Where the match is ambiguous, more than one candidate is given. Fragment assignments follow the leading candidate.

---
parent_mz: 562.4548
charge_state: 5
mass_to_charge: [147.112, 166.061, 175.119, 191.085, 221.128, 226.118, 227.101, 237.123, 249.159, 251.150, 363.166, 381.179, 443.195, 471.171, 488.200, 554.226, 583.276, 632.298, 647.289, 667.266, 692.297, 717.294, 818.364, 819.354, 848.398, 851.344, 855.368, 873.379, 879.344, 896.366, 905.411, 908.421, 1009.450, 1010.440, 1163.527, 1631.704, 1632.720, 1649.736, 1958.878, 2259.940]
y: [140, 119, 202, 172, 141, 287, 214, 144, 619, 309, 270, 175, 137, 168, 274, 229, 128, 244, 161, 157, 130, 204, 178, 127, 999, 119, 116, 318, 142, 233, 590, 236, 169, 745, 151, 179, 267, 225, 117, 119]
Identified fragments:
- 381.18: y10^3+
- 632.30: y17^3+
- 488.20: b4
- 647.29: b11^2+
- 226.12: y2-18
- 227.10: y2-17
- 471.17: b4-17
- 896.37: b8-18
- 1009.45: b9-18
- 1010.44: b9-17
- 1649.74: b15-18
- 1958.88: b18-18
Call: KEDDSHTTLHETTATAHTYSSNHQP
Confidence: possible, 60%
Also possible: -

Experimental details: Sample organism: Cricetulus griseus. Sample details: strain: CHO cells; material: cells; extract: membrane fraction. Protease: trypsin. Acquired on Q Exactive HF. These are deconvoluted peaks, so an ion of higher charge, the precursor included, can appear at its 1+ m/z.